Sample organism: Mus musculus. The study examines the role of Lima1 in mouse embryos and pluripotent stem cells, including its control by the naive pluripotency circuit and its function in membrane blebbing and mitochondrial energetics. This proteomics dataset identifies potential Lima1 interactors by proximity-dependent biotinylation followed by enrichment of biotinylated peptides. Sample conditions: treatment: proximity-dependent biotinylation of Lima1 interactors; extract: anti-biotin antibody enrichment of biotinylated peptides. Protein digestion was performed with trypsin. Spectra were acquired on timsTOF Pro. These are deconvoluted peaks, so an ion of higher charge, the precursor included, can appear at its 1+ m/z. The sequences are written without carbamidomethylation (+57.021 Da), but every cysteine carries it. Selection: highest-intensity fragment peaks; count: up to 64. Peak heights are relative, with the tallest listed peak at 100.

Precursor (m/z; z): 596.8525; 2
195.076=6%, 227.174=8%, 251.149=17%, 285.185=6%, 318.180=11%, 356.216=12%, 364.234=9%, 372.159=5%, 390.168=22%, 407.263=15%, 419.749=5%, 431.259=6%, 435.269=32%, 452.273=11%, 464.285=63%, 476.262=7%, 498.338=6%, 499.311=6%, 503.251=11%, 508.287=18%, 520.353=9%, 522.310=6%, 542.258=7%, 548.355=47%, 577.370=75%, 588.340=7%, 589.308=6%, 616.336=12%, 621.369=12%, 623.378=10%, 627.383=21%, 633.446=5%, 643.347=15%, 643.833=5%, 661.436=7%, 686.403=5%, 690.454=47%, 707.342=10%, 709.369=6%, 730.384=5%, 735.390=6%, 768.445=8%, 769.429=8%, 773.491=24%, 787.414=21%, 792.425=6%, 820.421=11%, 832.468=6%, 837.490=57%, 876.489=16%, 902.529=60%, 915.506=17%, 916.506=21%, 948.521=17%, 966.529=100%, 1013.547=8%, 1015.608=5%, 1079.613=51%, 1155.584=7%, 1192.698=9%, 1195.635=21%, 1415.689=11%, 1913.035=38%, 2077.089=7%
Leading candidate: ILEM[+15.9949]ILGFLK
Reliability: confident, 99%
Modified residues: oxidation on M4
Protein match: MMS19 nucleotide excision repair protein homolog (Mms19, Q9D071)
Protein positions: 414-423
Organism: Mus musculus
Peptide ends: one end was not made by the enzyme
Explained peaks: y3 (407.263); y4 (464.285); y5 (577.370); y6 (690.454); y7 (837.490); y8 (966.529); y9 (1079.613); b2 (227.174); b3 (356.216); b4 (503.251); b5 (616.336); y7-CH4SO (773.491); y8-CH4SO (902.529); y8-H2O (948.521); b8-H2O (915.506); precursor-NH3^2 (588.340); precursor (1192.698); internal LGF (318.180); internal LEM[+15.9949]-H2O (372.159); internal LEM[+15.9949] (390.168)